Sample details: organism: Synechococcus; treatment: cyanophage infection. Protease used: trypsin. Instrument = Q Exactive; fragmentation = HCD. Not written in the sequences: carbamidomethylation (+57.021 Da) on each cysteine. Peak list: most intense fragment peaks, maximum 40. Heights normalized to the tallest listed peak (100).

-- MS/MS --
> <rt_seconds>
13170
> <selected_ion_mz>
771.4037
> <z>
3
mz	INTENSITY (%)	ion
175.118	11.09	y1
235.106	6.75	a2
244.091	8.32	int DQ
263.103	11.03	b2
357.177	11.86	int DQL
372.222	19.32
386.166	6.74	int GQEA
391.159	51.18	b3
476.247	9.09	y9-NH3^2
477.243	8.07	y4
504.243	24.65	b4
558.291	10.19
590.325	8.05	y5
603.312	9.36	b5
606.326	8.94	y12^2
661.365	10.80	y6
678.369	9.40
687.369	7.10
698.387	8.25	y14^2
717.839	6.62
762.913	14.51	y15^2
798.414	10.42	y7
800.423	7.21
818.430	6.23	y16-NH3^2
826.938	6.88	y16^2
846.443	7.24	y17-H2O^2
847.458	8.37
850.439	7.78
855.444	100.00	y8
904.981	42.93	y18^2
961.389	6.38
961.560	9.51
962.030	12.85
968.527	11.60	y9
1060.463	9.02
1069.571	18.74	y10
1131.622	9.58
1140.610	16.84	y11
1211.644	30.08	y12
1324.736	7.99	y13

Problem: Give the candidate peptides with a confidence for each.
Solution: FDQLVGQEAIAATLGHALTSNR (0.99)

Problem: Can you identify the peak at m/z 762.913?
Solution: m/z 762.913: y15^2, the last 15 residues (EAIAATLGHALTSNR), charge 2+.